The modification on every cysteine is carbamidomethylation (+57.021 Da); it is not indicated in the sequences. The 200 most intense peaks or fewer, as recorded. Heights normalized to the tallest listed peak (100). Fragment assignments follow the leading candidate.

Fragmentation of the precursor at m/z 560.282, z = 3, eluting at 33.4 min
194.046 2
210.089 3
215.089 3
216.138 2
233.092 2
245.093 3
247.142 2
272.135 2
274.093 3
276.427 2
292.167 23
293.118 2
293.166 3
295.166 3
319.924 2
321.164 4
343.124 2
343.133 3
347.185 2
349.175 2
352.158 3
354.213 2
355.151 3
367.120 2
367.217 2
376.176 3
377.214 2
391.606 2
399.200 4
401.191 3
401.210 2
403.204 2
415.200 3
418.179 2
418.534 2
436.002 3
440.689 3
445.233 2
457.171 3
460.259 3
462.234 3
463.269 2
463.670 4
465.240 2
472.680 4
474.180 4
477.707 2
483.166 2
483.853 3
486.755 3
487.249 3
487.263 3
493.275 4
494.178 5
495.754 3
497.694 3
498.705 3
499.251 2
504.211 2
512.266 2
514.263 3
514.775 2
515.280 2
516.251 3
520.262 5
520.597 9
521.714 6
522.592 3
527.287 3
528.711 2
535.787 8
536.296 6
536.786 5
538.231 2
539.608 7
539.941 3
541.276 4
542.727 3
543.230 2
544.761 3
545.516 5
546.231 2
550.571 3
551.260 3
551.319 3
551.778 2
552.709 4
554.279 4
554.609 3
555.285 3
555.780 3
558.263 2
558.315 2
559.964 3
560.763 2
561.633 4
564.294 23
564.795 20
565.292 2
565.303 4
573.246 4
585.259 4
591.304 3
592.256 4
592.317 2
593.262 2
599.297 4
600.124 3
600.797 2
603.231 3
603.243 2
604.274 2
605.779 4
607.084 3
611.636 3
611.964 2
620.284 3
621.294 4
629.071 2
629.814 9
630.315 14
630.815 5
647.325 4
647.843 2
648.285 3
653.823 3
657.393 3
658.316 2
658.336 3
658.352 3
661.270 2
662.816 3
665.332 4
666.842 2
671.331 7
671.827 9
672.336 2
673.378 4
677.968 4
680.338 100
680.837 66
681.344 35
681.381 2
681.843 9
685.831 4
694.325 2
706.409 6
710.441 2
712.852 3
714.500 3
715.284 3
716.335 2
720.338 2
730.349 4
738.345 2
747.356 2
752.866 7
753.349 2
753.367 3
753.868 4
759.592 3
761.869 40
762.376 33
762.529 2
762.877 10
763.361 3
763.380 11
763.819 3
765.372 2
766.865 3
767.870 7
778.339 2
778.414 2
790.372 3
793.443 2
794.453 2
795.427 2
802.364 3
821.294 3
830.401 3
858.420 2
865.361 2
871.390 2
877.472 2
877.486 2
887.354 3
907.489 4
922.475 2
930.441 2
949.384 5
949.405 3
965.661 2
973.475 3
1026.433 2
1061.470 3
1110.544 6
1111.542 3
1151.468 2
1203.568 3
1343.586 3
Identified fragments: none
Rank 1: unassigned

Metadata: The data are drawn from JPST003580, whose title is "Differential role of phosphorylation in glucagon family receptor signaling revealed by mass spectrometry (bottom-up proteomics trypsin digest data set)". Organism: Homo sapiens. Sample conditions: strain: FreeStyle 293-F; material: cells; treatment: vehicle (DMSO); time: 10 min. The digestion used trypsin.